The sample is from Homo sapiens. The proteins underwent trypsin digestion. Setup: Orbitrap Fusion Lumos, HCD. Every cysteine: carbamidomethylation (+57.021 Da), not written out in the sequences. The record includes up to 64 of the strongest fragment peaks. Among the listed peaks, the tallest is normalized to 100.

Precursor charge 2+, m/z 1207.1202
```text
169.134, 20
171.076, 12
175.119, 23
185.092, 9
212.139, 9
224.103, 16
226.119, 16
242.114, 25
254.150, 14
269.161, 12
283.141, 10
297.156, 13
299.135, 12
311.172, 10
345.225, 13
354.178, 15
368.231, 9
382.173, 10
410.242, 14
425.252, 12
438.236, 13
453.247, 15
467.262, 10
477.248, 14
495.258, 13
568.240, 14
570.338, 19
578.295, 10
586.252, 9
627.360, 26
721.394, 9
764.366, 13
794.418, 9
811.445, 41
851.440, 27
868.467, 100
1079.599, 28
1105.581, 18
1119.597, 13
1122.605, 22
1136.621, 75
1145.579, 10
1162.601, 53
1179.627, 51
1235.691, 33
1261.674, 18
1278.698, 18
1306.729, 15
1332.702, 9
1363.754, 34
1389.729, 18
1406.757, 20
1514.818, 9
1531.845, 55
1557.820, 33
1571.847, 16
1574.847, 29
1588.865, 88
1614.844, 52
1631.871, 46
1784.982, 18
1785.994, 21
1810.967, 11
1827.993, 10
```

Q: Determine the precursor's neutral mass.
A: Taking the proton mass 1.00728 off the m/z and then multiplying by 2 gives 2412.226 Da.

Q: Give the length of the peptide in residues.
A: Residues: 27.

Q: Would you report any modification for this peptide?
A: Yes, as follows: citrullination on R18.

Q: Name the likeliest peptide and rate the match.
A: {"GETGPSGPVGPAGAVGPR(+0.98)GPSGPQGIR": "very likely"}

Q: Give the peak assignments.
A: 175.119 y1; 345.225 y3; 570.338 y5; 627.360 y6; 811.445 y8; 868.467 y9; 1122.605 y11; 1179.627 y12; 1278.698 y13; 1406.757 y15; 1574.847 y17; 1631.871 y18; 1827.993 y20; 586.252 b7; 794.418 y8-17; 851.440 y9-17; 1105.581 y11-17; 1162.601 y12-17; 1261.674 y13-17; 1332.702 y14-17; 1389.729 y15-17; 1557.820 y17-17; 1614.844 y18-17; 1810.967 y20-17; 568.240 b7-18; 764.366 b9-18; 185.092 int. PS; 224.103 int. GPS-18; 226.119 int. PQ; 242.114 int. GPS; 254.150 int. GPV; 283.141 int. GPQ; 297.156 int. PAGA; 299.135 int. GPSG; 311.172 int. GPVG; 438.236 int. PSGPV; 453.247 int. PAGAVG; 495.258 int. PSGPVG